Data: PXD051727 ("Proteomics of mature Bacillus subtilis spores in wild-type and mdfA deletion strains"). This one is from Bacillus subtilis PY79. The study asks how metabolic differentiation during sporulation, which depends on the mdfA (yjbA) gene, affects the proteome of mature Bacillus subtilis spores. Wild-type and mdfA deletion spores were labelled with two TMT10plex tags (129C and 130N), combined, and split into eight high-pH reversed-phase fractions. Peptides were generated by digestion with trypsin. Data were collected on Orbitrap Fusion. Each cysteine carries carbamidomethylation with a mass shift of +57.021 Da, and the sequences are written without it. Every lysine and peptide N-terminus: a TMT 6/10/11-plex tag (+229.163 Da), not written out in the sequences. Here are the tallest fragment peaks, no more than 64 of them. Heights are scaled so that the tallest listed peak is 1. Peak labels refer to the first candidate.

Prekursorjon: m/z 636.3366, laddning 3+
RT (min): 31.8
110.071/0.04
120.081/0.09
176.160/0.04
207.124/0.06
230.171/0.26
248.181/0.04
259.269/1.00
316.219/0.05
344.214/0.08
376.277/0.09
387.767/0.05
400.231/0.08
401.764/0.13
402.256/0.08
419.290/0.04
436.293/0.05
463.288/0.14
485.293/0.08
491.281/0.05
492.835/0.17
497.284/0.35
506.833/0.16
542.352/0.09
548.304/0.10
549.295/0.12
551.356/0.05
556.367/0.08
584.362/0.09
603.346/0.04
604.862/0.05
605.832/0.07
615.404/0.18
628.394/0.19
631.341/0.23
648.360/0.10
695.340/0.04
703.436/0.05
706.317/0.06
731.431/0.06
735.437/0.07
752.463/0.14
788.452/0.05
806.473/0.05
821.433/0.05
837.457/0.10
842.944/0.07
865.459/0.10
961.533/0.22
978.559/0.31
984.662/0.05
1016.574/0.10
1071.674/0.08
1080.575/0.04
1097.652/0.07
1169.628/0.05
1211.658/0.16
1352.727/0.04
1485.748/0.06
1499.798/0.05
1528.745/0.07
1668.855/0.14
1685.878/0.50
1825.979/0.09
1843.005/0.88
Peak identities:
ion	m/z
imm H	110.07
imm F	120.08
cleaved tag	230.17
a1	316.22
b1	344.21
y1	376.28
a2	463.29
b2	491.28
b3	548.30
b4-CH4SO	631.34
b4	695.34
y4-NH3	735.44
y4	752.46
b6-CH4SO	865.46
y6-NH3	961.53
y6	978.56
y10-CH4SO	1352.73
y11-CH4SO	1499.80
Top hit: NFGM(+15.99)PHPEGYRK 0.99
Modifications: oxidation on M4 | Chemical formula: C80[13C]8H133N21[15N]2O22S | Precursor error: -2.4 ppm | Backbone bonds with an ion: 7 of 11 | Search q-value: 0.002 | Source protein: Acetyl-coenzyme A carboxylase carboxyl transferase subunit alpha (accA, O34847) | Location: 127-138 | Species: Bacillus subtilis | Measured neutral mass: 1905.988 Da | Stretches of unproven order: P5-H6, P7-E8, G9-R11